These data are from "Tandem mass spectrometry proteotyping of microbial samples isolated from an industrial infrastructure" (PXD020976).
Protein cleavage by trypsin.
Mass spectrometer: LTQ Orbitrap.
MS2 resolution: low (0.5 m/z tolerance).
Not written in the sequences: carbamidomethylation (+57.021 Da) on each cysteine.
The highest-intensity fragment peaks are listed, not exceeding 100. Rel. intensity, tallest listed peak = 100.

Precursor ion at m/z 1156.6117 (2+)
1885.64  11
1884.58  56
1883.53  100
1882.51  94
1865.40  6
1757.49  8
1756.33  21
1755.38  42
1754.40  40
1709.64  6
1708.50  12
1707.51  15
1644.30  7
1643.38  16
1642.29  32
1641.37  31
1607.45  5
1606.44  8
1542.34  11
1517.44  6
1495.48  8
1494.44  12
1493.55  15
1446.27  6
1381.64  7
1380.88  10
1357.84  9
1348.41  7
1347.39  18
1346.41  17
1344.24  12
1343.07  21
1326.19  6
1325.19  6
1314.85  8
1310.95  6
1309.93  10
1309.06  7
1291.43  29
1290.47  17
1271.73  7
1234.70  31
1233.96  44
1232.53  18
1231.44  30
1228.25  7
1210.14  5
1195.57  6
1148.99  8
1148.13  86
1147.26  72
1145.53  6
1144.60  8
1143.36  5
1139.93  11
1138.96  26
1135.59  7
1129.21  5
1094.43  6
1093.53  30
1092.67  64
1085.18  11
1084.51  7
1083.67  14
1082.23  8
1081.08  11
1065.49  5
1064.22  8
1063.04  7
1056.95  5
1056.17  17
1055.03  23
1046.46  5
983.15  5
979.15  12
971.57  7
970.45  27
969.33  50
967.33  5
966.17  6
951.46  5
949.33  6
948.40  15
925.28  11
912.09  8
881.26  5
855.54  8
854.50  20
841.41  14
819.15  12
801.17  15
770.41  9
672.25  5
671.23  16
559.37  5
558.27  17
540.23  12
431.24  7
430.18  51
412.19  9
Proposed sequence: VTFAADTLFDFDKAVLKPEGK (99%)
Modifications: none
Monoisotopic mass: 2311.2100 Da
Cleavages seen: 14 of 20
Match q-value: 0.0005
Order not shown by the fragments: V1-A5, P18-E19, G20-K21
Peaks accounted for: 430.18 -> y4 | 558.27 -> y5 | 671.23 -> y6 | 770.41 -> y7 | 841.41 -> y8 | 969.33 -> y9 | 1231.44 -> y11 | 1346.41 -> y12 | 1493.55 -> y13 | 1606.44 -> y14 | 1707.51 -> y15 | 854.50 -> y15++ | 912.09 -> y16++ | 819.15 -> b8 | 966.17 -> b9 | 1081.08 -> b10 | 1228.25 -> b11 | 1542.34 -> b14 | 1641.37 -> b15 | 1754.40 -> b16 | 1882.51 -> b17 | 1055.03 -> b19++ | 951.46 -> y9-H2O | 801.17 -> b8-H2O | 948.40 -> b9-H2O | 1147.26 -> p-H2O++ | 431.24 -> y4 isotope | 559.37 -> y5 isotope | 672.25 -> y6 isotope | 949.33 -> b9-H2O isotope | 970.45 -> y9 isotope | 1082.23 -> b10 isotope | 1232.53 -> y11 isotope | 1494.44 -> y13 isotope | 1607.45 -> y14 isotope | 1642.29 -> b15 isotope | 1708.50 -> y15 isotope | 1755.38 -> b16 isotope | 1883.53 -> b17 isotope